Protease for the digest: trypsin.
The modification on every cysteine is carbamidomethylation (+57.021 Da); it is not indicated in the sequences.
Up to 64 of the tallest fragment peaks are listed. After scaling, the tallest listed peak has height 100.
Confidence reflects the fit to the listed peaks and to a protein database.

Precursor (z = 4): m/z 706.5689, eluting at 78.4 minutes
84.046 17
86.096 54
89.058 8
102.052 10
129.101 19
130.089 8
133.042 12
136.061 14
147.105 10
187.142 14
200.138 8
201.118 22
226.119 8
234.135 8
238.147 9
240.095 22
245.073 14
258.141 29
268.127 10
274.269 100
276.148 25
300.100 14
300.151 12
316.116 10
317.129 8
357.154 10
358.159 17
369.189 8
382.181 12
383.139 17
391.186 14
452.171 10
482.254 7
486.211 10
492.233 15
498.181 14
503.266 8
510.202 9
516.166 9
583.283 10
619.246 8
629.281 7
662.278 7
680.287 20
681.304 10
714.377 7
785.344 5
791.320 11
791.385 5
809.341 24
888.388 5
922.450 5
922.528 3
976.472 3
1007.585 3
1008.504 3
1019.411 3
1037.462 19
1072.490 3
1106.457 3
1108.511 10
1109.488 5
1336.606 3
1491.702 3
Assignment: GVCTLEDLAEQGVDDLADIEGMTDEK 90%
PTMs: only the fixed ones
Calculated mass: 2822.2474 Da
Mass error: -0.3 ppm
Share of listed intensity explained: 41%
Bonds covered: 11 of 25
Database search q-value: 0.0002
Peak annotations: 276.148 [y2] | 391.186 [y3] | 492.233 [y4] | 680.287 [y6] | 809.341 [y7] | 922.450 [y8] | 1037.462 [y9] | 1108.511 [y10] | 1336.606 [y12] | 317.129 [b3] | 888.388 [b8] | 130.089 [y1-NH3] | 258.141 [y2-H2O] | 662.278 [y6-H2O] | 791.320 [y7-H2O] | 1019.411 [y9-H2O] | 510.202 [y9-H2O 2+] | 129.101 [a2] | 358.159 [int LED] | 84.046 [immonium E-H2O] | 86.096 [immonium L/I] | 133.042 [immonium C(cam)]